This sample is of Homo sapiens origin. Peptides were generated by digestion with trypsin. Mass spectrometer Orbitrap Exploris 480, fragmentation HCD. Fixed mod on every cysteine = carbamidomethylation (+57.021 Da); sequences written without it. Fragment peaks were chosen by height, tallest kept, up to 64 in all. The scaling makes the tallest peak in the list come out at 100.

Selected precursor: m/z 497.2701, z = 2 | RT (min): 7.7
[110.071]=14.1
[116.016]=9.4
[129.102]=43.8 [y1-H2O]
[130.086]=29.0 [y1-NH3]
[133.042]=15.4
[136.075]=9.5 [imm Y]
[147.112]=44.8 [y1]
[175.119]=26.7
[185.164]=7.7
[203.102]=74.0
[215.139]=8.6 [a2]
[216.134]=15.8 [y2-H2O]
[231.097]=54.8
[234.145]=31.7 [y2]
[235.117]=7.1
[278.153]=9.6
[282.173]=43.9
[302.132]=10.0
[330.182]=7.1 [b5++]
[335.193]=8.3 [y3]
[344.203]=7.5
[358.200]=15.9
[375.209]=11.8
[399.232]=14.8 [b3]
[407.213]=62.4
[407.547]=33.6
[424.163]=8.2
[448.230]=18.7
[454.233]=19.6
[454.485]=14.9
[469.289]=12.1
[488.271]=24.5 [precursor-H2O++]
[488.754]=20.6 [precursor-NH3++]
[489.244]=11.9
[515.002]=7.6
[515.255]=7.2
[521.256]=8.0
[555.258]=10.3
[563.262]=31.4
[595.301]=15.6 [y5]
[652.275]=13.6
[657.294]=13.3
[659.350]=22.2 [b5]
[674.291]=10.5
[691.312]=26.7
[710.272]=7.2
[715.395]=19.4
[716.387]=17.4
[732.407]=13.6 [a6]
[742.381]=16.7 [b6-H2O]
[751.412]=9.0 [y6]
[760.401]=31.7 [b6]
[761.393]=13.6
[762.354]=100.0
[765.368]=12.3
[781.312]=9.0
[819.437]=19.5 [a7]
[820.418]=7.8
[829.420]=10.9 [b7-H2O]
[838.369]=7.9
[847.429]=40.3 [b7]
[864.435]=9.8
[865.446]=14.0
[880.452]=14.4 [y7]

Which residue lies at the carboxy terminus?
Lysine, symbol K.

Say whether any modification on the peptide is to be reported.
No, nothing to report.

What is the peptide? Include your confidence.
1. LERPYTSK (99%)

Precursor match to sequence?
The calculated m/z equals 497.2718; accordingly, the error equals -3.5 ppm.

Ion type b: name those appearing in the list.
b3, b5, b6 and b7.

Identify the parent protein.
N-acetylneuraminate-9-phosphate synthase (NANS, Q9NR45), residues 67 to 74.

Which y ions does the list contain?
y1, y2, y3, y5, y6 and y7.